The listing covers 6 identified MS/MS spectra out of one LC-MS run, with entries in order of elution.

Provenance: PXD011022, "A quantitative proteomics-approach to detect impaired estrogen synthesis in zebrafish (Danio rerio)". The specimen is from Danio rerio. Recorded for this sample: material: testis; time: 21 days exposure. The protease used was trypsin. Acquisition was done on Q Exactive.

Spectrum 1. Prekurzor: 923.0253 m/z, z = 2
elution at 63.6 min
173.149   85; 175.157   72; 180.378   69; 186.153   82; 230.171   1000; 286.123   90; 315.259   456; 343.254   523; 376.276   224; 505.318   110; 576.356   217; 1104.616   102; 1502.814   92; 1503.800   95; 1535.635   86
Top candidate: [TMT6plex]-LPMGITAENLAEK[TMT6plex] (strong)
Formula: C76[13C]8H143N17[15N]2O24S
Precursor mass error: -6.6 ppm
Bonds covered: 5 of 12
Organism: Danio rerio
Explained peaks: 230.171 -> cleaved tag, 286.123 -> int PMG, 315.259 -> a1, 343.254 -> b1, 376.276 -> y1, 505.318 -> y2, 576.356 -> y3, 1104.616 -> y8, 1502.814 -> y12

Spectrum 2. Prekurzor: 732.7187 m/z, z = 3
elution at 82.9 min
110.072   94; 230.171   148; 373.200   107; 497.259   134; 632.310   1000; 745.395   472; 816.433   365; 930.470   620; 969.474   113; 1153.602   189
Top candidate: [TMT6plex]-SEGEIANIALETLEGHQR (strong)
Formula: C90[13C]4H155N26[15N]O33
Precursor mass error: -1.9 ppm
Bonds covered: 7 of 17
Organism: Danio rerio
Explained peaks: 110.072 -> immonium H, 230.171 -> cleaved tag, 497.259 -> y4, 632.310 -> b4, 745.395 -> b5, 816.433 -> b6, 930.470 -> b7, 969.474 -> y8, 1153.602 -> y10

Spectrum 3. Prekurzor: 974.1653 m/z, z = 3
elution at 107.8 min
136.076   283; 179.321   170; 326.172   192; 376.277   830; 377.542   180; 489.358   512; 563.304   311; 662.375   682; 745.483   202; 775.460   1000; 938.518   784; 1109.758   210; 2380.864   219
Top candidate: [TMT6plex]-GFEVLYMTEPIDEYC[Carbamidomethyl]VQQLK[TMT6plex] (strong)
Formula: C127[13C]8H208N26[15N]2O39S2
Precursor mass error: -2.2 ppm
Bonds covered: 7 of 19
Organism: Danio rerio
Explained peaks: 136.076 -> immonium Y, 326.172 -> int PID, 376.277 -> y1, 489.358 -> y2, 563.304 -> b3, 662.375 -> b4, 745.483 -> y4, 775.460 -> b5, 938.518 -> b6

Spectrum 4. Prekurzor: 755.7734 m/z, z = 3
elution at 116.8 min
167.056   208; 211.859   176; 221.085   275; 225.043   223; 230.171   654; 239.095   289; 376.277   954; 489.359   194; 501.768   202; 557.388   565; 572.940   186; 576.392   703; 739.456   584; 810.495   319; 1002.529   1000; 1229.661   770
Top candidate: [TMT6plex]-TILESNDIGGLLAYSLK[TMT6plex] (very strong)
Formula: C97[13C]8H175N21[15N]2O31
Precursor mass error: -2.2 ppm
Bonds covered: 8 of 16
Organism: Danio rerio
Explained peaks: 230.171 -> cleaved tag, 376.277 -> y1, 489.359 -> y2, 557.388 -> b3, 576.392 -> y3, 739.456 -> y4, 810.495 -> y5, 1002.529 -> b7, 1229.661 -> b10

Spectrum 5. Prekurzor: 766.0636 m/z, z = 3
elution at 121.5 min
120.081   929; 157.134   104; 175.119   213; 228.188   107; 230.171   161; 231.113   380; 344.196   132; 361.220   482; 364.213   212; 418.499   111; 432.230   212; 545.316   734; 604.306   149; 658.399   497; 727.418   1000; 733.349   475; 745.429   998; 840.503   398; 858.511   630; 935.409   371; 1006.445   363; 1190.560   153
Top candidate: [TMT6plex]-SDIISLFTALASDEQDSVR (very strong)
Formula: C96[13C]4H163N24[15N]O36
Precursor mass error: -4.7 ppm
Bonds covered: 12 of 18
Organism: Danio rerio
Explained peaks: 120.081 -> immonium F, 175.119 -> y1, 230.171 -> cleaved tag, 344.196 -> y3-NH3, 361.220 -> y3, 432.230 -> b2, 545.316 -> b3, 604.306 -> y5, 658.399 -> b4, 727.418 -> b5-H2O, 733.349 -> y6, 745.429 -> b5, 840.503 -> b6-H2O, 858.511 -> b6, 935.409 -> y8, 1006.445 -> y9, 1190.560 -> y11

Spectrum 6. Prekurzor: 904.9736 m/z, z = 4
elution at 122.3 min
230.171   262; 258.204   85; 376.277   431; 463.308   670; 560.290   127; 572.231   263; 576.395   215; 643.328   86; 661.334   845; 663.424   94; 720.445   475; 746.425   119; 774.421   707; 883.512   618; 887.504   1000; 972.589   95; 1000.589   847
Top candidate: [TMT6plex]-ESNTILLPSNTGDISSMVTQAMTIYGSLSK[TMT6plex] (strong)
Formula: C150[13C]8H264N36[15N]2O53S2
Precursor mass error: -3.6 ppm
Bonds covered: 11 of 29
Organism: Danio rerio
Explained peaks: 230.171 -> cleaved tag, 376.277 -> y1, 463.308 -> y2, 560.290 -> b3, 572.231 -> int PSNTGD, 576.395 -> y3, 643.328 -> b4-H2O, 661.334 -> b4, 663.424 -> y4, 720.445 -> y5, 746.425 -> a5, 774.421 -> b5, 883.512 -> y6, 887.504 -> b6, 972.589 -> a7, 1000.589 -> b7